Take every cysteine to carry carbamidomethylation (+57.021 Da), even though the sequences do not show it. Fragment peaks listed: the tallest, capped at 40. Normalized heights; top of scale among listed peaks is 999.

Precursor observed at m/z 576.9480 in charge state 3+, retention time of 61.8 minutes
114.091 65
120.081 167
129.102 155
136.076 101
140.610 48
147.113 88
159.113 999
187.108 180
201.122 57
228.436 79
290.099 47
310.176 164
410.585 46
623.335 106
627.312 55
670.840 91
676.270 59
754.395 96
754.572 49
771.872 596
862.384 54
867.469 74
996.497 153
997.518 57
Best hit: SVSDSEKEIMAEIYK (0.99)
Chemical formula: C74H121N17O28S
Monoisotopic mass: 1727.8288 Da
Share of listed intensity explained: 81%
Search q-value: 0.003
Protein: Cathepsin B (Ctsb, P00787)
Residues: 231-245
Species: Rattus norvegicus
Neutral mass: 1727.822 Da
Annotated peaks: 129.102: y1-H2O, 136.076: imm(Y), 147.113: y1, 159.113: a2, 187.108: b2, 290.099: internal SDS, 310.176: y2, 623.335: y5, 670.840: y11++, 754.395: y6, 771.872: y13++, 862.384: b8, 867.469: y7, 996.497: y8

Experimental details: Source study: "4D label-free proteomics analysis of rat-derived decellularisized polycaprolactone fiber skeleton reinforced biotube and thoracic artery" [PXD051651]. The origin of the sample is Rattus norvegicus. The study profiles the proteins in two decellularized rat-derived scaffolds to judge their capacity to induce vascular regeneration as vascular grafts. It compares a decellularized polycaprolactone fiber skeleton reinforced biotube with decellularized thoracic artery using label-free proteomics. Sample details: material: decellularized polycaprolactone fiber reinforced biotube. Digestion: trypsin. The spectra come from Orbitrap Fusion, and fragmentation was by HCD.